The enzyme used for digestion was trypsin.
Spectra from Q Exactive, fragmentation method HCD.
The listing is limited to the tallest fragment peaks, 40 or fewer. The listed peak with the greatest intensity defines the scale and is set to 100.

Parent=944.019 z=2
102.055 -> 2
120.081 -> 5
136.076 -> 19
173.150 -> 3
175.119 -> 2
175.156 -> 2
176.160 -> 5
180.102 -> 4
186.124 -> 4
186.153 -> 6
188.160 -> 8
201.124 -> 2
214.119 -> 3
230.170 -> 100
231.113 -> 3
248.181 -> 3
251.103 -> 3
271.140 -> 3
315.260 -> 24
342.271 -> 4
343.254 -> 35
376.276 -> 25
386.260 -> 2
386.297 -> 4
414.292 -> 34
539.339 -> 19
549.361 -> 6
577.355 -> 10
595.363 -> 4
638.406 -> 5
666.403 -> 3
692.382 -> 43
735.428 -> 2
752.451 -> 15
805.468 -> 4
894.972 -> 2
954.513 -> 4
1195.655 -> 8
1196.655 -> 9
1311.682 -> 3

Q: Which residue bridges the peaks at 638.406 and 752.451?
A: It works out to 114.045, which fits asparagine (N) (residue mass 114.043).

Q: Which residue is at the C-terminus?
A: K = lysine.

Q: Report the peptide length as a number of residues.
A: 12 residues.

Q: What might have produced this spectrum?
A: [TMT6plex]-IAYDLQSDNVYK[TMT6plex]
ID confidence: almost certain
Close rivals: none

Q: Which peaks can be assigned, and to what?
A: 136.076 (imm. Y); 186.124 (int. NV-CO); 214.119 (int. NV); 230.170 (intact tag); 315.260 (a1); 343.254 (b1); 376.276 (y1); 386.297 (a2); 414.292 (b2); 539.339 (y2); 549.361 (a3); 577.355 (b3); 638.406 (y3); 692.382 (b4); 735.428 (y4-NH3); 752.451 (y4); 805.468 (b5); 954.513 (y6); 1195.655 (y8); 1196.655 (y8 13C)

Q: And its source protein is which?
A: Nebulin (Neb, A0A571BF58), residues 5068 to 5079.